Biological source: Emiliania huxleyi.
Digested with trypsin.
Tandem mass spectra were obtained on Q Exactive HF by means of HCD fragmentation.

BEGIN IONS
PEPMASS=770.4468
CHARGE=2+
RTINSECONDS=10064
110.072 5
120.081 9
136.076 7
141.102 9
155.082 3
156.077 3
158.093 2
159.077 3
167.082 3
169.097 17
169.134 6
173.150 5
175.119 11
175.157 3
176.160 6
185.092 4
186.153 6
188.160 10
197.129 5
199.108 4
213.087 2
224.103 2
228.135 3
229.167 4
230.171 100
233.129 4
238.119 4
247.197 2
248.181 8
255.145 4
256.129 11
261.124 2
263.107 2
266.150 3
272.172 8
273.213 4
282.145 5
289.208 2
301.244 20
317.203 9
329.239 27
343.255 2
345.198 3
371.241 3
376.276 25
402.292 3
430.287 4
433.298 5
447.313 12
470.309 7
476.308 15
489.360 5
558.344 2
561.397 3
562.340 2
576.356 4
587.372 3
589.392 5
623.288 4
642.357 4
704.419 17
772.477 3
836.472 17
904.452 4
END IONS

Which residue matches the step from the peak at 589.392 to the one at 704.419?
Observed difference: 115.027. Matching residue: aspartate (D). Residue mass: 115.027.

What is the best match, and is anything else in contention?
* (+229.16)-VFLDPYEAK(+229.16) [very high]

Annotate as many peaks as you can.
tag ion 230.171; b1 329.239; y1 376.276; a1 301.244; y5 836.472; b4 704.419; b2 476.308; y2 447.313; imm F 120.081; imm Y 136.076; b3 589.392; y2-NH3 430.287; y3 576.356; a3 561.397; y3-H2O 558.344

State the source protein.
Gelsolin with villin headpeace (EMIHUDRAFT_417468, R1DUQ5), residues 713 to 721; it is shared, with other genes numbering 1.

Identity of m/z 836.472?
m/z 836.472: y5, the last 5 residues (PYEAK), charge 1+.

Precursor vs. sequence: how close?
theoretical_mz=770.4448; error=+2.6 ppm.

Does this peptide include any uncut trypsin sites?
No missed sites.